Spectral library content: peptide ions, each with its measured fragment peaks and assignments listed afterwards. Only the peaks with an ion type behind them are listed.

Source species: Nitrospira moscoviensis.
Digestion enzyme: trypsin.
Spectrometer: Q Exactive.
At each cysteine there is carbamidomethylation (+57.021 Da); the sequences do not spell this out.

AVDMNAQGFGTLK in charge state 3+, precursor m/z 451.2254
101.071 = 17% (immonium Q)
104.053 = 12% (immonium M)
120.080 = 70% (immonium F)
129.102 = 47% (y1-H2O)
130.086 = 15% (y1-NH3)
143.117 = 100% (a2)
147.112 = 32% (y1)
171.111 = 31% (b2)
200.103 = 9% (internal-AQ)
219.078 = 39% (internal-DM-CO)
242.185 = 9% (y2-H2O)
247.074 = 16% (internal-DM)
258.143 = 10% (a3)
260.196 = 28% (y2)
286.139 = 61% (b3)
361.114 = 16% (internal-DMN)
366.705 = 7% (y7-H2O^2)
400.253 = 7% (y4-H2O)
418.262 = 29% (y4)
432.149 = 9% (internal-DMNA)
531.216 = 8% (b5)
565.331 = 12% (y5)
602.256 = 8% (b6)
622.354 = 44% (y6)
733.375 = 11% (y7-NH3)
Certainty: confident, 99%

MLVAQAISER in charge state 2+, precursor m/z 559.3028
84.044 = 4% (immonium E-H2O)
86.096 = 34% (immonium L/I)
101.071 = 9% (immonium Q)
104.053 = 30% (immonium M)
112.087 = 5% (immonium R-NH3)
143.118 = 10% (internal-VA-CO)
171.112 = 8% (internal-VA)
175.118 = 26% (y1)
200.101 = 6% (internal-AQ)
217.136 = 100% (a2)
218.136 = 6% (a2 iso1)
245.130 = 61% (b2)
271.139 = 7% (internal-AQA)
344.198 = 8% (b3)
391.189 = 7% (y3)
504.274 = 12% (y4)
575.312 = 24% (y5)
686.342 = 4% (y6-NH3)
703.369 = 26% (y6)
774.405 = 53% (y7)
873.472 = 38% (y8)
Certainty: confident, 99%